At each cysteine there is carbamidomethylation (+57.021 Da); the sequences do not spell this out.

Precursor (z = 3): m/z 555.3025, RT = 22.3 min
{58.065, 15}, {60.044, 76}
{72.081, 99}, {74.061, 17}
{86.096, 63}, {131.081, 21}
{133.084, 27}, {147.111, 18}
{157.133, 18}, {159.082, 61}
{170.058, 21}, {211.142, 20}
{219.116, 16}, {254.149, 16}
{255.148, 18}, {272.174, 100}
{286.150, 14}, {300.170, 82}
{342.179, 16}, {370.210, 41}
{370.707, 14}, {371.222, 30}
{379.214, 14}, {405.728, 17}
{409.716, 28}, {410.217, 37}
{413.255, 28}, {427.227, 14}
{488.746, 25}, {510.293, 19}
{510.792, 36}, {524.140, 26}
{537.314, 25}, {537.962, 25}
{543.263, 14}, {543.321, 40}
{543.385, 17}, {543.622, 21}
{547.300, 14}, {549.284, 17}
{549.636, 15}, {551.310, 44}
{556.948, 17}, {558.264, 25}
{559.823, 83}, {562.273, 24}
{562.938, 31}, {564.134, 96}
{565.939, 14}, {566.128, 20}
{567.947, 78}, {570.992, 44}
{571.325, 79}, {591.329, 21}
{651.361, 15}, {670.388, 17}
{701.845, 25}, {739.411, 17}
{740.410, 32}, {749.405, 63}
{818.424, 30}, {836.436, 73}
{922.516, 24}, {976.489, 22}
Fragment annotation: 60.04 = imm(S), 72.08 = imm(V), 74.06 = y1²⁺, 86.10 = imm(L/I), 147.11 = y1, 272.17 = a2, 300.17 = b2, 409.72 = y8-H2O²⁺, 413.26 = b3, 488.75 = y10-H2O²⁺, 547.30 = y11²⁺, 571.33 = b5, 591.33 = y5, 670.39 = b6, 739.41 = y15²⁺, 749.41 = y7, 818.42 = y8-H2O, 836.44 = y8, 976.49 = y10-H2O
Interpretation: WLLSAVSASGTTETLK 99%
Formula: C74H122N18O25
Monoisotopic mass: 1662.8829 Da
Precursor error: +1.7 ppm
Backbone bonds with an ion: 9 of 15
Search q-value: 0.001
Neutral mass: 1662.886 Da
Order not shown by the fragments: S4-A5, S7-A8, G10-T11, T12-L15

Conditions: Digestion of the proteins employed trypsin. MS/MS fragmentation: CID.